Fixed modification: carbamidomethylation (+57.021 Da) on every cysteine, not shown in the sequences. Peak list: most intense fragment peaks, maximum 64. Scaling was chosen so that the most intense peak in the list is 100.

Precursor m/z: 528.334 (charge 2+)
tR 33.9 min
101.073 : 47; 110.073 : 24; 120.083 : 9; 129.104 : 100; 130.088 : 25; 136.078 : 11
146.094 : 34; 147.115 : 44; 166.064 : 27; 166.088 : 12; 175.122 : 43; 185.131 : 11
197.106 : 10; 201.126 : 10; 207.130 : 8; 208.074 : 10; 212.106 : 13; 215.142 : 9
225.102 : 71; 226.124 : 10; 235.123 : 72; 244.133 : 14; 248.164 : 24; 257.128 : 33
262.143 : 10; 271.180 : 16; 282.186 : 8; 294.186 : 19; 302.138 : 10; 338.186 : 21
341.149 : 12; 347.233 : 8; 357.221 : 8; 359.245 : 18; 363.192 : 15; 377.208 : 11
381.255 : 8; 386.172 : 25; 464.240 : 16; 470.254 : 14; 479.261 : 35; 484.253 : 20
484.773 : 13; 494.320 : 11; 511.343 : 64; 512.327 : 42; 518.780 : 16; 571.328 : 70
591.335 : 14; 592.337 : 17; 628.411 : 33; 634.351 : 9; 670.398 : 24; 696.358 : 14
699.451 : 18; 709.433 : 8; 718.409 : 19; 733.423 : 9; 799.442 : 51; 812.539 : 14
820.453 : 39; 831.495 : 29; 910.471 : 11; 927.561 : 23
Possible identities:
- KDIAPALVTK 90%
PTMs: none; Monoisotopic mass: 1054.6386 Da; Backbone bonds with an ion: 7 of 9; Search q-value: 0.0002; Protein: Large ribosomal subunit protein uL5 (rplE, A0A1D2KUG4); Residues: 10-19
Labelled peaks:
129.104,y1-H2O
130.088,y1-NH3
147.115,y1
226.124,b2-H2O
244.133,b2
248.164,y2
347.233,y3
357.221,b3
628.411,y6
699.451,y7
709.433,b7
812.539,y8
927.561,y9

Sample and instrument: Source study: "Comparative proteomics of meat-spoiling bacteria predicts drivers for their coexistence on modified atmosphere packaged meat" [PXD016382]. Conditions of this sample: material: bacterial cells; medium: meat simulation medium; time: exponential growth phase. The digest was prepared with trypsin. Note that the data were acquired on Q Exactive HF-X with HCD fragmentation.